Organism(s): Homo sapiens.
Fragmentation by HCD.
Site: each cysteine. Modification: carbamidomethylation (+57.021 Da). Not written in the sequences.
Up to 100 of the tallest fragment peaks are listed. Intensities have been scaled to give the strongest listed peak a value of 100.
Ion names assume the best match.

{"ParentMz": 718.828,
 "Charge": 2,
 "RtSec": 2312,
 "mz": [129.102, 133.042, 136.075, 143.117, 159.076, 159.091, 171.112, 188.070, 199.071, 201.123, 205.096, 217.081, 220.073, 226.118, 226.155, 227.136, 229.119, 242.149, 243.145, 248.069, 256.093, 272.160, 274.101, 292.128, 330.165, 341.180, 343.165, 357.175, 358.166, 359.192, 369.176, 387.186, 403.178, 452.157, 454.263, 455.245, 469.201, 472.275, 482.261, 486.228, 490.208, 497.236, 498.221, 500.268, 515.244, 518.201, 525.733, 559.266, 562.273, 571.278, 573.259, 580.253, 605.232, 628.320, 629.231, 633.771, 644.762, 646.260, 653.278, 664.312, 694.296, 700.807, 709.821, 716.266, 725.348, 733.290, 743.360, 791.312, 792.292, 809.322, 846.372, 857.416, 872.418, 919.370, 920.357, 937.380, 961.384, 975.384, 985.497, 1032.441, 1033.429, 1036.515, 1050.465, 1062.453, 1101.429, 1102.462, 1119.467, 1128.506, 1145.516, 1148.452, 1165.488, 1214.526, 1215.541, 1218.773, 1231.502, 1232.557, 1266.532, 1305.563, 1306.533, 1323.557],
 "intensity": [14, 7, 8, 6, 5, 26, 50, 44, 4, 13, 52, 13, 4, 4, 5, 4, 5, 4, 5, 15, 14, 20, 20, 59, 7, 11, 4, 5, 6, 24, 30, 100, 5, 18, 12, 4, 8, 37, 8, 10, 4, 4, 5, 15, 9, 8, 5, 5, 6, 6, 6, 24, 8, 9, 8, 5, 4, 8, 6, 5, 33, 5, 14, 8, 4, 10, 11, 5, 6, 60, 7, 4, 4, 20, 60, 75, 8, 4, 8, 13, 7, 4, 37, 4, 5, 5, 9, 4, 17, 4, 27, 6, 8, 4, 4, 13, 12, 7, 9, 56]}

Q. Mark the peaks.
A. b4 387.186, y7 937.380, y7-NH3 920.357, y6 809.322, y2 292.128, y11 1323.557, y1 205.096, b2 171.112, a5 472.275, y8 1050.465, y5 694.296, b4-H2O 369.176, y9 1165.488, immonium W 159.091, y4 580.253, a4 359.192, y7-H2O 919.370, internal GTD 274.101, b3 272.160, y3 452.157, b10 1145.516, b5 500.268, internal CS 248.069, prec-H2O++ 709.821, internal GTD-H2O 256.093, internal TD 217.081, b11 1232.557, y8-H2O 1032.441, internal DI-CO 201.123, y10 1266.532, b7 743.360, internal QDNK 486.228, b6 628.320, y11-NH3 1306.533, b11-NH3 1215.541, b9 985.497, y7++ 469.201, internal DNKC 518.201, b5-H2O 482.261, internal TDI 330.165, immonium C(cam) 133.042, y11-H2O 1305.563, y8-NH3 1033.429, y11-H2O++ 653.278, b10++ 573.259, a2 143.117, b11-H2O 1214.526, y6-NH3 792.292, internal GT 159.076, internal NK 243.145, y8++ 525.733, y10++ 633.771, y6-H2O 791.312, internal DIQ 357.175, internal DI 229.119, internal TD-H2O 199.071, internal CS-CO 220.073, internal IQ 242.149, internal NKCS 490.208, y9-NH3 1148.452, b10-NH3 1128.506, b7-H2O 725.348

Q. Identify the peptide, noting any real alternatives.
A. IGTDIQDNKCSW (prob. 0.99)

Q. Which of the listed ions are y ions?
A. y1, y2, y3, y4, y5, y6, y7, y8, y9, y10 and y11.

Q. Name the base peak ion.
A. m/z 387.186 corresponds to b4, i.e. the first 4 residues (IGTD), charge 1+.